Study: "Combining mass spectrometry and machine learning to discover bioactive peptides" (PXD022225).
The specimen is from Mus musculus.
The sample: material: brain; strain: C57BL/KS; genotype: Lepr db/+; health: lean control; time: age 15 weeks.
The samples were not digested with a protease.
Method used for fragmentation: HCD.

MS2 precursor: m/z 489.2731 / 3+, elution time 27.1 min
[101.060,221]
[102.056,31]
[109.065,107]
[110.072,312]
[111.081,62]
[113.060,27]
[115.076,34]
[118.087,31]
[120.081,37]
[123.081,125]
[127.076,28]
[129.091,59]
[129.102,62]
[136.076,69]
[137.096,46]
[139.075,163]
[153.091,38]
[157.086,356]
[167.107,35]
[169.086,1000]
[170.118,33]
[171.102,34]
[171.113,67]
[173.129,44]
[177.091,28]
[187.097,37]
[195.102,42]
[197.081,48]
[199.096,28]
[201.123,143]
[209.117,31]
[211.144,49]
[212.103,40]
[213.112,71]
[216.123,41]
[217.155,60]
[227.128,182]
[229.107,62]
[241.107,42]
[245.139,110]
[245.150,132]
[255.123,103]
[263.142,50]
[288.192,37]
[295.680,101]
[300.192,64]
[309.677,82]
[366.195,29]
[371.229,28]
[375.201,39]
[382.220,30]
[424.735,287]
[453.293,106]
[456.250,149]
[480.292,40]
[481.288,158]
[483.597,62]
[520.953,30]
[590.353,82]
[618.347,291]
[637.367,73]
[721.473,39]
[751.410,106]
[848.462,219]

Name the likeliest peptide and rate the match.
  RPQVHPNYRVTV [firm]

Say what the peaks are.
mz,ion
110.072,immonium H
618.347,b5+
424.735,y7++
848.462,y7+
481.288,b4+
201.123,y2-H2O+
453.293,a4+
751.410,y6+
590.353,a5+
309.677,b5++
637.367,y5+
136.076,immonium Y
300.192,y3-H2O+
483.597,parent-NH3+++
118.087,y1+
382.220,b3+

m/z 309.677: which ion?
The peak at m/z 309.677 is assigned to b5++, which represents the first 5 residues (RPQVH), charge 2+.

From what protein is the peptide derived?
V-type proton ATPase subunit G 2 (Atp6v1g2, Q9WTT4), residues 107 to 118.